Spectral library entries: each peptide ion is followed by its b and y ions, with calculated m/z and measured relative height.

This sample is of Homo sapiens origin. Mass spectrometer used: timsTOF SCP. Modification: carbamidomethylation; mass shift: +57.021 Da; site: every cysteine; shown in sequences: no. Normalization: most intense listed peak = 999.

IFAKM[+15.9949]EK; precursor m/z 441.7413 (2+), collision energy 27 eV
276.155	775	y2+
423.191	652	y3+
551.286	709	y4+
622.323	999	y5+
736.370	898	b6+

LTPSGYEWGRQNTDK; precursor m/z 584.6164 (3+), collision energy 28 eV
605.289	366	y5+
677.313	851	y11++
720.829	999	y12++
748.351	359	b7+
761.390	626	y6+
769.355	633	y13++
819.879	746	y14++
1004.491	485	y8+

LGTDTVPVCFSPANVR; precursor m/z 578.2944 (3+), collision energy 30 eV
475.729	409	y8++
488.235	147	b5+
525.263	344	y9++
587.304	423	b6+
684.356	999	b7+
783.425	271	b8+
950.451	262	y8+
1049.520	150	y9+

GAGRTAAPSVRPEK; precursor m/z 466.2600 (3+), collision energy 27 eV
373.208	467	y3+
406.735	999	y7++
442.253	669	y8++
443.236	967	b5+
514.273	862	b6+
529.309	403	y4+
585.310	395	b7+
628.378	387	y5+
715.410	201	y6+
812.462	532	y7+

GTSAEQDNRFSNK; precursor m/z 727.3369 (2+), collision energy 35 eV
348.188	329	y3+
446.188	397	b5+
495.256	324	y4+
574.247	292	b6+
651.357	757	y5+
689.274	110	b7+
765.400	260	y6+
803.317	479	b8+
880.427	999	y7+
959.418	178	b9+
1008.486	278	y8+
1106.486	214	b10+
1137.528	237	y9+
1193.518	237	b11+
1295.597	196	y11+

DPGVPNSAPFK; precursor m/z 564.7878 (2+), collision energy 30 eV
270.108	990	b3+
369.177	552	b4+
391.234	745	y3+
549.303	307	y5+
760.399	999	y7+
916.489	298	y9+

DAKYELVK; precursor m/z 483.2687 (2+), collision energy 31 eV
315.166	902	b3+
359.265	999	y3+
607.272	330	b5+
720.356	628	b6+
779.466	266	y6+

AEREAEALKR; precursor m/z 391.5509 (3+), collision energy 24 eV
416.298	435	y3+
486.231	930	b4+
487.335	999	y4+
616.378	465	y5+
686.310	594	b6+

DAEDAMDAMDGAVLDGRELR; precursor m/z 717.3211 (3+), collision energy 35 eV
288.203	511	y2+
316.114	999	b3+
417.246	593	y3+
431.141	494	b4+
502.178	511	b5+
543.307	941	y10++
600.820	674	y11++
630.368	360	y5+
633.218	529	b6+
666.340	668	y12++
701.859	558	y13++
745.395	848	y6+
759.372	703	y14++
824.893	424	y15++
860.411	168	y16++
917.925	784	y17++
982.446	308	y18++

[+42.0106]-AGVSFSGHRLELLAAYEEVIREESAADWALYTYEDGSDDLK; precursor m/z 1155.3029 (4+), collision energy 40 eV
260.197	621	y2+
375.224	273	y3+
490.251	883	y4+
571.746	459	y10++
577.283	552	y5+
634.304	314	y6+
648.838	999	b12++
653.278	668	y11++
709.820	459	y12++
740.899	877	b14++
749.331	250	y7+
838.378	563	y14++
878.374	697	y8+
1036.526	674	b19++
1041.437	221	y9+
1142.485	360	y10+
1305.548	534	y11+
1418.632	122	y12+
1452.656	331	y25++
1472.228	540	b27++

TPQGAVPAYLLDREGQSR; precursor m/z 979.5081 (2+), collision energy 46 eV
327.166	999	b3+
447.231	500	y4+
554.293	144	b6+
576.274	456	y5+
732.375	387	y6+
1226.642	287	b12+

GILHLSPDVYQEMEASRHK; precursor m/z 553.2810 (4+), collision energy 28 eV
421.256	600	b4+
494.237	183	y8++
534.340	320	b5+
548.295	229	b10++
558.267	685	y9++
598.342	307	y5+
621.372	307	b6+
639.798	999	y10++
689.333	914	y11++
795.372	424	y13++
833.452	718	b8+
932.520	405	b9+
987.468	405	y8+
1278.590	202	y10+

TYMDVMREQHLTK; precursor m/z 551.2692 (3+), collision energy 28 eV
248.160	312	y2+
265.118	514	b2+
361.245	257	y3+
396.159	189	b3+
498.303	172	y4+
511.186	72	b4+
521.777	339	y8++
571.311	319	y9++
626.362	156	y5+
628.824	540	y10++
694.345	999	y11++
702.824	225	b11++
775.876	394	y12++